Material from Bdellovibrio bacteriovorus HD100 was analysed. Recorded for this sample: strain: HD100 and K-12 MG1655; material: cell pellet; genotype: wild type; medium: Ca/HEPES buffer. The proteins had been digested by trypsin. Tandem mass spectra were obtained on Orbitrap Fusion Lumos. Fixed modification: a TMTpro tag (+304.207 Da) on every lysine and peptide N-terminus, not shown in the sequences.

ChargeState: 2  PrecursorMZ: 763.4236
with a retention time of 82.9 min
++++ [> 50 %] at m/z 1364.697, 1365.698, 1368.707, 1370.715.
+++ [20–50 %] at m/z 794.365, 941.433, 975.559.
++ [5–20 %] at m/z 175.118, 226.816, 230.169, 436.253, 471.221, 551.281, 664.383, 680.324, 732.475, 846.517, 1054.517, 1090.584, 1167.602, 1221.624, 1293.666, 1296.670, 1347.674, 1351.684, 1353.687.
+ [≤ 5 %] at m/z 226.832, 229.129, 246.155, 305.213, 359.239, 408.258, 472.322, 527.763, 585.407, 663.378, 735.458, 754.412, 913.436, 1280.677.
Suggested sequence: MDENFLLIAR (99%)
Chemical formula: C62[13C]7H113N15[15N]2O19S
Theoretical neutral mass: 1524.8295 Da
Precursor mass error: +2.1 ppm
Intensity explained: 36%
Bonds covered: 9 of 9
Protein match: Methylisocitrate lyase (Bd2502, Q6MKA5)
Residues: 153-162
Neutral mass: 1524.833 Da
Labelled peaks:
- 175.118: y1
- 246.155: y2
- 359.239: y3
- 472.322: y4
- 585.407: y5
- 732.475: y6
- 846.517: y7
- 975.559: y8
- 1090.584: y9
- 436.253: b1
- 551.281: b2
- 680.324: b3
- 794.365: b4
- 941.433: b5
- 1054.517: b6
- 1167.602: b7
- 1280.677: b8
- 229.129: y2-NH3
- 408.258: a1
- 913.436: a5
- 754.412: parent-H2O(2+)
- 305.213: intact tag